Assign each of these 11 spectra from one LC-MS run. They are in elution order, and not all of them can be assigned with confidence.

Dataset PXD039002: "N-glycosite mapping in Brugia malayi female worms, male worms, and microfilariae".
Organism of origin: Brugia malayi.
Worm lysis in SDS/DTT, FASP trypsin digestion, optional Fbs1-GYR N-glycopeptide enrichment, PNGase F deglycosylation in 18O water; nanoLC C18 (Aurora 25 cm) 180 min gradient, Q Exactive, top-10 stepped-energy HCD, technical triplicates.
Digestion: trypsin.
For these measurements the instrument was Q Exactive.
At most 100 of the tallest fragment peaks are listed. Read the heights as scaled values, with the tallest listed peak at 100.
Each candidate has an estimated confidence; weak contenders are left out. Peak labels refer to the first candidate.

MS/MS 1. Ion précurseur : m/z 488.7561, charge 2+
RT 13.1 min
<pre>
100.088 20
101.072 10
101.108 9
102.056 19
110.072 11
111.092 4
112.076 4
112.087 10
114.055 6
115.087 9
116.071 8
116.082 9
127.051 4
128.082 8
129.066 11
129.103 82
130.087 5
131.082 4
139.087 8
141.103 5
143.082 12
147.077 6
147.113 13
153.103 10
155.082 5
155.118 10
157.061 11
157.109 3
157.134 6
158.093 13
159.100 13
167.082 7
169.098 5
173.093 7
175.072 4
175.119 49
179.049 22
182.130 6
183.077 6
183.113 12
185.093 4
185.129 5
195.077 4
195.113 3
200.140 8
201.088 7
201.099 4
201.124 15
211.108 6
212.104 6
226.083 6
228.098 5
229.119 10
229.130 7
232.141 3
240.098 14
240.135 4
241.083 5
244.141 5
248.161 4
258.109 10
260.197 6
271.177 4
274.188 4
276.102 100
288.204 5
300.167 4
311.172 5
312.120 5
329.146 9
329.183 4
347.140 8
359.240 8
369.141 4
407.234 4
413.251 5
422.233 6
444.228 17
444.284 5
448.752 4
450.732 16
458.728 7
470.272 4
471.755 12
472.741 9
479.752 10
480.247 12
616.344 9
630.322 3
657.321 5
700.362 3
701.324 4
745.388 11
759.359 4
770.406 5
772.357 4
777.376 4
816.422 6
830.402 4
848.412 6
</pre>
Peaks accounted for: no assignments
Possible peptides: no confident match

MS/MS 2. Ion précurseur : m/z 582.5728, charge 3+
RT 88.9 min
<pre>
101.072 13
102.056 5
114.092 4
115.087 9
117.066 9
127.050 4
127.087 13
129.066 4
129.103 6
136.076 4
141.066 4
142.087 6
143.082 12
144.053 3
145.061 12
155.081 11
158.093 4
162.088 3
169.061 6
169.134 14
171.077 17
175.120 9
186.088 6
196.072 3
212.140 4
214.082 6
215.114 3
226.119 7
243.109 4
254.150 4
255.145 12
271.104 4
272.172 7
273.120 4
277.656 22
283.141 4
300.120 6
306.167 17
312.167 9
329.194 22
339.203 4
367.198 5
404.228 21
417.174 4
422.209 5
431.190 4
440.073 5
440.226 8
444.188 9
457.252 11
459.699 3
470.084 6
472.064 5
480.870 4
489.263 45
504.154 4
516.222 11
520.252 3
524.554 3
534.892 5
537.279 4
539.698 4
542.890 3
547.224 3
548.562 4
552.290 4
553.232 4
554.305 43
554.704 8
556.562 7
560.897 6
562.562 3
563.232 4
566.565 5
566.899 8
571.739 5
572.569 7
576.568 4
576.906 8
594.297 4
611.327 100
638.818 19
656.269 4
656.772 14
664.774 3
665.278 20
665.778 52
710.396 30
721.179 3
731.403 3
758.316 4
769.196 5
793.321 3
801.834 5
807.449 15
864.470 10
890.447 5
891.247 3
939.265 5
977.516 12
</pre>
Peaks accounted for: no assignments
Possible peptides: unassigned

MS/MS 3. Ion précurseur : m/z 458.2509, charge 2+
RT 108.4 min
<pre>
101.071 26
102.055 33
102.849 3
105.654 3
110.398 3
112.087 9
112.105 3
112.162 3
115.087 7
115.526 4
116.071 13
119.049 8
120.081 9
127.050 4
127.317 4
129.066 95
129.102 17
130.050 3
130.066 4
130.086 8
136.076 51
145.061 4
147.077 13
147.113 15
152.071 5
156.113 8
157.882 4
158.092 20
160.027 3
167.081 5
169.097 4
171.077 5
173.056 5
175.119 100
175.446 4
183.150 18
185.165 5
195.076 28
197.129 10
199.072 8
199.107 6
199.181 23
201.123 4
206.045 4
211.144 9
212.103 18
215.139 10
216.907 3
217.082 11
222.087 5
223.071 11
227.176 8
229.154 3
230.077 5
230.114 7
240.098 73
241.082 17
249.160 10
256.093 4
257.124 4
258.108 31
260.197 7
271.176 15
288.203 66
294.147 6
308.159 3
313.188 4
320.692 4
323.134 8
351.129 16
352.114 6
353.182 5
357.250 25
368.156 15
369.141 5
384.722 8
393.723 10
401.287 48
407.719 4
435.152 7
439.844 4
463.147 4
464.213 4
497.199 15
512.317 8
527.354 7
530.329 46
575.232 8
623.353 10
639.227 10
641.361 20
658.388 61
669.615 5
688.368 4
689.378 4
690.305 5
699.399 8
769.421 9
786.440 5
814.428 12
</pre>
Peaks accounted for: y(1) = 175.119; y(2) = 288.203; y(3) = 401.287; y(4) = 530.329; y(5) = 658.388; y(6) = 786.440; y(6)^2 = 393.723; b(2) = 258.108; y(1)-NH3 = 158.092; y(2)-NH3 = 271.176; y(4)-H2O = 512.317; y(5)-NH3 = 641.361; y(5)-H2O^2 = 320.692; y(6)-NH3 = 769.421; y(6)-H2O^2 = 384.722; b(2)-H2O = 240.098; b(2)-NH3 = 241.082; b(3)-H2O = 368.156; b(3)-NH3 = 369.141; b(4)-H2O = 497.199; a(1) = 102.055; a(2) = 230.114; int(IL-CO) = 199.181; int(IL) = 227.176; int(QQ) = 257.124; immonium Q = 101.071; immonium R-NH3 = 112.087
Possible peptides:
1) EQQEILR, 0.90
PTMs: none
Another precursor seems to contribute: TDGDGIPLK, 2+, precursor 458.24. Ions: y(1) = 147.113; b(2) = 217.082; y(2) = 260.197; y(3) = 357.250; y(5) = 527.354; y(7) = 699.399; y(8) = 814.428

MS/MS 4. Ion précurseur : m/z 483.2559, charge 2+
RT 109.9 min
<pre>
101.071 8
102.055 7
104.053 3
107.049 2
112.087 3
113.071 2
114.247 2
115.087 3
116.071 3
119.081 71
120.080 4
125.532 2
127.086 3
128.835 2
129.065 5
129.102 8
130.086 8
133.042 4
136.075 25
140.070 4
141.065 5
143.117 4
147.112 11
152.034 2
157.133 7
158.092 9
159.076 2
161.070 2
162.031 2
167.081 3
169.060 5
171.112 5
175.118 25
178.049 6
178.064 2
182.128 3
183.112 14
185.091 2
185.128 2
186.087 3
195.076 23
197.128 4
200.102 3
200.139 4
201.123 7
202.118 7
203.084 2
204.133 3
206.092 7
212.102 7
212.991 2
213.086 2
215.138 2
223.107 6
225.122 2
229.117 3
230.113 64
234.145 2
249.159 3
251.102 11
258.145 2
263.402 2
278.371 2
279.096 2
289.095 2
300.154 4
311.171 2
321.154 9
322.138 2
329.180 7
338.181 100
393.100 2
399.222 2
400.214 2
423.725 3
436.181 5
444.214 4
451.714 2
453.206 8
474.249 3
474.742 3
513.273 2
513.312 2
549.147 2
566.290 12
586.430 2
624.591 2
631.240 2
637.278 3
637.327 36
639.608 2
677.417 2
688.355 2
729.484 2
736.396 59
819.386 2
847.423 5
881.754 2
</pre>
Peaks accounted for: no assignments
Possible peptides: unidentified

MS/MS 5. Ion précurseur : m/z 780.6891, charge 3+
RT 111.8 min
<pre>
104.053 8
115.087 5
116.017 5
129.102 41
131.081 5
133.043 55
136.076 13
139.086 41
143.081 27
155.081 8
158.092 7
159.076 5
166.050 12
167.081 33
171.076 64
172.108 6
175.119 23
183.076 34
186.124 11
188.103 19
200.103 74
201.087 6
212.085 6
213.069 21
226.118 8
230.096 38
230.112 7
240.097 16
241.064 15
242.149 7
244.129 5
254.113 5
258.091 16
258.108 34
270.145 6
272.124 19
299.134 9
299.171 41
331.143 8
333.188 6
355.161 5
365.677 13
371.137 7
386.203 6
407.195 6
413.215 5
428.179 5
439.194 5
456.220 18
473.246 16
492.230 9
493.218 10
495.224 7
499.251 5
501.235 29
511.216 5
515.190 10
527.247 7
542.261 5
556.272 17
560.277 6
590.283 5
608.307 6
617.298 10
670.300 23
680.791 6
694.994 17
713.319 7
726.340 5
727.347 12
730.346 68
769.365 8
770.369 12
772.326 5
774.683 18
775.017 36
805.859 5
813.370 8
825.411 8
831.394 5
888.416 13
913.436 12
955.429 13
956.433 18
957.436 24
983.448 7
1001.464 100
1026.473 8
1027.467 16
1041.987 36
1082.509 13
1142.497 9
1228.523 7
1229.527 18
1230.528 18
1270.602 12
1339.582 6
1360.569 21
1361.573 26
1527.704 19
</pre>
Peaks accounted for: no assignments
Possible peptides: no reliable match
Some peaks fit a peptide that may have been co-isolated: AQMSDAGEYIC[Carbamidomethyl]SAR, 2+, precursor 779.84. Ions: y(1) = 175.119; b(2) = 200.103; b(3) = 331.143; y(3) = 333.188; y(4) = 493.218; y(6) = 769.365; y(8) = 955.429; y(9) = 1026.473; y(11) = 1228.523

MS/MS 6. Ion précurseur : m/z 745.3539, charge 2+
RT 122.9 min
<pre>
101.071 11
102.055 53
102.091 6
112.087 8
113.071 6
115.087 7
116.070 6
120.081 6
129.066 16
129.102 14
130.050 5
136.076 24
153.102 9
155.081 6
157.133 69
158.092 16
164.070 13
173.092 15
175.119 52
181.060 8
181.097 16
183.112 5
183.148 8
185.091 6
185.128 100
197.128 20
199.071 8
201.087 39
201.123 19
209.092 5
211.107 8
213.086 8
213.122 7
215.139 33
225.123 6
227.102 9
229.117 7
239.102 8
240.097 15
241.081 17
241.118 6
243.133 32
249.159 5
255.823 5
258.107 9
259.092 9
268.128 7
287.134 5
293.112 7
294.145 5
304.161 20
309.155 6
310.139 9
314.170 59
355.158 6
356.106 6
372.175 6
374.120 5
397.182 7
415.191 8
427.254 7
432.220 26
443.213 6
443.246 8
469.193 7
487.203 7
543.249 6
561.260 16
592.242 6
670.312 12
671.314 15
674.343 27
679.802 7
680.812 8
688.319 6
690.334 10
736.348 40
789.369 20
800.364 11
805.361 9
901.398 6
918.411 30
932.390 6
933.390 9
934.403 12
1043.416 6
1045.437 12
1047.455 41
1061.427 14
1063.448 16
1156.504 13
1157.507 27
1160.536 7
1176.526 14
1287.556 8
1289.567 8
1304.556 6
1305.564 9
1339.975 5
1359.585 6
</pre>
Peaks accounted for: y(1) = 175.119; y(2) = 304.161; y(6) = 789.369; y(7) = 918.411; y(8) = 1047.455; y(9) = 1160.536; y(10) = 1289.567; b(2) = 201.123; b(4) = 443.246; y(1)-NH3 = 158.092; y(2)-NH3 = 287.134; y(7)-NH3 = 901.398; y(11)-NH3 = 1359.585; y(11)-H2O^2 = 679.802; b(2)-H2O = 183.112; precursor-H2O^2 = 736.348; int(ELE) = 372.175; immonium E = 102.055; immonium R-NH3 = 112.087
Possible peptides:
1) ISELEEELENER, 0.95
PTMs: none

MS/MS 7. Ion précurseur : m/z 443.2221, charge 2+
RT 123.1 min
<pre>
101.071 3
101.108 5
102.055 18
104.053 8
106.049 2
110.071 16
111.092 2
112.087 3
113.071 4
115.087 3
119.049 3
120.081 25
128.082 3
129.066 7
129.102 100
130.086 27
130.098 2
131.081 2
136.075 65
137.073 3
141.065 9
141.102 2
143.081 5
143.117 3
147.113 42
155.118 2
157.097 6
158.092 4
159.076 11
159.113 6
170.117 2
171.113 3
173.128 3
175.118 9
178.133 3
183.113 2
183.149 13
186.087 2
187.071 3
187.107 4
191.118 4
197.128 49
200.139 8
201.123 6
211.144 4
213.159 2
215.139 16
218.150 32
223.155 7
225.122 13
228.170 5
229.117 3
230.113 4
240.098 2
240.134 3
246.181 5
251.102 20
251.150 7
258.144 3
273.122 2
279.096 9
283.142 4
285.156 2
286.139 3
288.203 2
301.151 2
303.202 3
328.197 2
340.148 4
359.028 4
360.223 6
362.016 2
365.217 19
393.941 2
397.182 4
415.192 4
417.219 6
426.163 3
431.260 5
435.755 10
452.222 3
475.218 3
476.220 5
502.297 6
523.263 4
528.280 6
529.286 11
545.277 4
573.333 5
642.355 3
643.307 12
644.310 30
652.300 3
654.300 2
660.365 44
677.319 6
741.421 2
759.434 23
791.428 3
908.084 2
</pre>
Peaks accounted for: no assignments
Possible peptides: unknown
Some peaks fit a peptide that may have been co-isolated: HISNAEMQQNR, 3+, precursor 443.21. Ions: y(1) = 175.118; b(2) = 251.150; y(3) = 417.219; b(4) = 452.222; b(5) = 523.263; y(4) = 545.277; b(6) = 652.300

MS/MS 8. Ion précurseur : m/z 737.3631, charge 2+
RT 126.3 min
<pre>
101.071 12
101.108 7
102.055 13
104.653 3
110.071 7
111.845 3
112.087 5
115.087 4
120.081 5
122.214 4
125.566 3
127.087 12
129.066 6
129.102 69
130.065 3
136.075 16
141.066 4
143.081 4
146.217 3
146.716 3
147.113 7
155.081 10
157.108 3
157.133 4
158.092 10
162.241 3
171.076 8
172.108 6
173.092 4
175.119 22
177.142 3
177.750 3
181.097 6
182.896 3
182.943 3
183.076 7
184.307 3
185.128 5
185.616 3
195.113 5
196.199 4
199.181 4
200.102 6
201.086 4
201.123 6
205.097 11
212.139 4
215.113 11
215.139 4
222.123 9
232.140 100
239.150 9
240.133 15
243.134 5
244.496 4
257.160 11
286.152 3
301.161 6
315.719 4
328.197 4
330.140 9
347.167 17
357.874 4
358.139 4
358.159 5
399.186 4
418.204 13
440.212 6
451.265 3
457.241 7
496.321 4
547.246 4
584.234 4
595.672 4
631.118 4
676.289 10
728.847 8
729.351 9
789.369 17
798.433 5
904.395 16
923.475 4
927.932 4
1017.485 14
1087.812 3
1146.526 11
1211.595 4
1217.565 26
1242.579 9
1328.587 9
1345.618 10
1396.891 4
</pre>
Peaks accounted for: no assignments
Possible peptides: no peptide assigned

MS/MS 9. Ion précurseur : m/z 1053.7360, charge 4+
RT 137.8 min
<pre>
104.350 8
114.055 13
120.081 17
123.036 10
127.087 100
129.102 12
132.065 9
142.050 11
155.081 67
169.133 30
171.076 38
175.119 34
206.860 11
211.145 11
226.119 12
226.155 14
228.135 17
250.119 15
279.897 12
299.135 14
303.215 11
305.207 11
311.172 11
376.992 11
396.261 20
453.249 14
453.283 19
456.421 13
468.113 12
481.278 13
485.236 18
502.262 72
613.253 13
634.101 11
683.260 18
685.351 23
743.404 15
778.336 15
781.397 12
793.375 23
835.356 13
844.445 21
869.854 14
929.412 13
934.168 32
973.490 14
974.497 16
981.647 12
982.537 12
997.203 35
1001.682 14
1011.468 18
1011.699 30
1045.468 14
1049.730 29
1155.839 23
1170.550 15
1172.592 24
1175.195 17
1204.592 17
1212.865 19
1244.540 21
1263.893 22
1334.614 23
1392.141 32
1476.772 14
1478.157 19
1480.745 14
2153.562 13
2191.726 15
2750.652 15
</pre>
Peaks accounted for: no assignments
Possible peptides: none found

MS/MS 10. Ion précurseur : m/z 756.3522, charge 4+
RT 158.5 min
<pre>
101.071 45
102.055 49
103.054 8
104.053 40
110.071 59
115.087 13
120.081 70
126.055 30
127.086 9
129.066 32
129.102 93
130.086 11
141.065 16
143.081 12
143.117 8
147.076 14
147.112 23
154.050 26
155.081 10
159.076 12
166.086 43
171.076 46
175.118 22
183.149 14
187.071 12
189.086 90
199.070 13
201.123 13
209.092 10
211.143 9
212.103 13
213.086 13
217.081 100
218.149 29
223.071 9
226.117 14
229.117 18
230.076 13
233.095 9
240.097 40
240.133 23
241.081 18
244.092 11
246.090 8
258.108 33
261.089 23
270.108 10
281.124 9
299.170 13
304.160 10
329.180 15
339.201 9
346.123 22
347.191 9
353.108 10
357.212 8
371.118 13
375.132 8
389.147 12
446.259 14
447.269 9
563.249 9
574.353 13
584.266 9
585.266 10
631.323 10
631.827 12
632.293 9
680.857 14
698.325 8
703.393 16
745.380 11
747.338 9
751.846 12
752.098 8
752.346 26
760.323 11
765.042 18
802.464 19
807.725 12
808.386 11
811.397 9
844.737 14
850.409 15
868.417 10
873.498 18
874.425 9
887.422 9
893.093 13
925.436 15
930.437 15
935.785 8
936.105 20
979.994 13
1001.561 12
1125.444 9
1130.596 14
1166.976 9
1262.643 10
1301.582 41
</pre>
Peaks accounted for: no assignments
Possible peptides: unassigned

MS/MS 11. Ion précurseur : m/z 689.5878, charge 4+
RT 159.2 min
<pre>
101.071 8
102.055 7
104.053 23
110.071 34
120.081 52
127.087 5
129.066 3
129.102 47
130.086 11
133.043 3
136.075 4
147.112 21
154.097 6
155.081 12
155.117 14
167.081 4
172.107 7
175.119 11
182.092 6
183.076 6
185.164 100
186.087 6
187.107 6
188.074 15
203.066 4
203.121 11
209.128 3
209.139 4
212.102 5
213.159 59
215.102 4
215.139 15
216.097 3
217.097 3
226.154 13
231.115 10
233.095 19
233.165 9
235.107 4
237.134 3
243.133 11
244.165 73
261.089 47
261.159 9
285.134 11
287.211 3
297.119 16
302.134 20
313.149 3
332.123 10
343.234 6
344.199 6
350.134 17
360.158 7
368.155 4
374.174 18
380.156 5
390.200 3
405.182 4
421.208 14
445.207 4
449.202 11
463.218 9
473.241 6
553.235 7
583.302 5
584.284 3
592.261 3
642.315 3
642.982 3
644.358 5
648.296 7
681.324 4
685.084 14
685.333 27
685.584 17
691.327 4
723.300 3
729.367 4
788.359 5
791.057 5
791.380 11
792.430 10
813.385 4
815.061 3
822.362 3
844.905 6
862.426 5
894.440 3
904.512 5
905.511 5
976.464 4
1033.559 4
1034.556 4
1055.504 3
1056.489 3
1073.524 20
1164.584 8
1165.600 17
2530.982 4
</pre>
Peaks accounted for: y(1) = 175.119; y(5) = 648.296; y(7) = 862.426; y(8) = 976.464; y(9) = 1073.524; y(14)^2 = 788.359; y(15)^2 = 844.905; y(16)^2 = 894.440; y(17)^3 = 642.315; y(18)^3 = 691.327; y(21)^3 = 791.057; y(9)-H2O = 1055.504; y(9)-NH3 = 1056.489; b(2)-H2O = 182.092; b(2)-NH3 = 183.076; b(3)-NH3 = 297.119; b(4)-NH3 = 368.155; b(6)-H2O = 553.235; b(8)-H2O = 813.385; a(1) = 101.071; a(2) = 172.107; precursor-H2O^4 = 685.084; precursor-NH3^4 = 685.333; int(PNT) = 313.149; int(EIF) = 390.200; immonium E = 102.055; immonium H = 110.071; immonium F = 120.081; precursor-NH3^4 isotope = 685.584
Possible peptides:
1) QANAGEIFHVLGDDSKPNTLTENER, 0.90
PTMs: none
Another precursor seems to contribute: IVMELFSDVVPK, 2+, precursor 688.88. Ions: y(1) = 147.112; b(2) = 213.159; y(2) = 244.165; y(3) = 343.234; b(3) = 344.199; b(4) = 473.241; y(6) = 644.358; y(8) = 904.512; y(9) = 1033.559